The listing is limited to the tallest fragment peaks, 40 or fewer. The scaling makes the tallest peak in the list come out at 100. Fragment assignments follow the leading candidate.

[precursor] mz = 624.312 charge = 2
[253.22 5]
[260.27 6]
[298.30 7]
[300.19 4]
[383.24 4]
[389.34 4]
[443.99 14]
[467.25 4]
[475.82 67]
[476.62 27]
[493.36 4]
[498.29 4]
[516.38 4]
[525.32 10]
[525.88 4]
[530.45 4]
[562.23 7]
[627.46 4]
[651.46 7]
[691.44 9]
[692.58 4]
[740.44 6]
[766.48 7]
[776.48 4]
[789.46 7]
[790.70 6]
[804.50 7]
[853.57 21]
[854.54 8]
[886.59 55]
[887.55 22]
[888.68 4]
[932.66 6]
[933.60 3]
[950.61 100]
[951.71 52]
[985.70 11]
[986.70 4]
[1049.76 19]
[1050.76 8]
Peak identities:
mz,ion
260.27,y2
298.30,b3
389.34,y3
475.82,y8++
525.32,y9++
651.46,y5
766.48,y6
853.57,y7
854.54,y7 13C
932.66,y8-H2O
950.61,y8
951.71,y8 13C
1049.76,y9
1050.76,y9 13C
Best match: VVVPSDM[Oxidation]DELK (0.99)
Elemental formula: C53H90N12O20S
Explained intensity: 58%

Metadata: Species sampled: Arabidopsis thaliana. The sample: genotype: DCS4 overexpression (Flag tag); treatment: immunoprecipitation bait DCS4 (Flag tag). The protease used was trypsin. Acquisition details: instrument Orbitrap Fusion, fragmentation HCD. Fragment m/z values are accurate only to about 0.5.